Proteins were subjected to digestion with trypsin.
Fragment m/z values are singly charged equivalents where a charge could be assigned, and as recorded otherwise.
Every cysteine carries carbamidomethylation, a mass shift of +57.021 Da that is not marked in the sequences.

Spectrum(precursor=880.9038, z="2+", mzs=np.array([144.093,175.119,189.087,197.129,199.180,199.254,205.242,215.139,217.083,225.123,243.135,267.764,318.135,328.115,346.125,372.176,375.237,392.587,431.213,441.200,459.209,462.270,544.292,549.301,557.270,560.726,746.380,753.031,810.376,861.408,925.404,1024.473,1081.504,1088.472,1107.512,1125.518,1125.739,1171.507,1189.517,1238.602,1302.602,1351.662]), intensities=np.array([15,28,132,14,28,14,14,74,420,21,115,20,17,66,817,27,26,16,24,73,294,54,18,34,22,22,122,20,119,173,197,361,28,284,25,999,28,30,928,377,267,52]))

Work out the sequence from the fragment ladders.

From precursor m/z 880.9038 and charge 2+, the neutral mass comes to 1759.793 Da.

Series: y; read from: C-terminus; start: water plus a proton (19.018):
y1 175.119: +156.101 = R
y3 375.237: +200.118 = a gap that fits L/I + S, or T + V (order open)
y4 462.270: +87.033 = S
y5 549.301: +87.031 = S
y7 810.376: +261.075 = a gap that fits C(+57.02) + T, or M(+15.99) + N (order open)
y8 925.404: +115.028 = D
y9 1088.472: +163.068 = Y
y10 1189.517: +101.045 = T
y11 1302.602: +113.085 = L/I
From the last y ion to the whole peptide (MH+): 458.20 = unidentified residues

With a proton (1.007) as the starting point, the b ladder from the N-terminus reads:
b2 217.083: +216.076 = a gap that fits D + T, or E + S (order open)
b3 346.125: +129.042 = E
b4 459.209: +113.084 = L/I

Together the steps give <216.076>ELLTYD<261.075>SS<200.118>R, with each open stretch written as its mass. L = Leu or Ile.

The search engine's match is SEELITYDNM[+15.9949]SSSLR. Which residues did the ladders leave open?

The gap of 216.076 is SE, calculated 216.075.
The gap of 261.075 is NM[+15.9949], calculated 261.078.
The gap of 200.118 is SL, calculated 200.116.
The peptide's calculated mass is 1759.793 Da.

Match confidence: firm
Ions assigned: [(175.119, "y1"), (189.087, "a2"), (197.129, "int. IT-18"), (215.139, "int. IT"), (217.083, "b2"), (225.123, "int. EL-18"), (243.135, "int. EL"), (328.115, "b3-18"), (346.125, "b3"), (372.176, "int. EEL"), (375.237, "y3"), (431.213, "a4"), (441.200, "b4-18"), (459.209, "b4"), (462.270, "y4"), (549.301, "y5"), (746.380, "y7-64"), (810.376, "y7"), (861.408, "y8-64"), (925.404, "y8"), (1024.473, "y9-64"), (1088.472, "y9"), (1125.518, "y10-64"), (1171.507, "y10-18"), (1189.517, "y10"), (1238.602, "y11-64"), (1302.602, "y11")]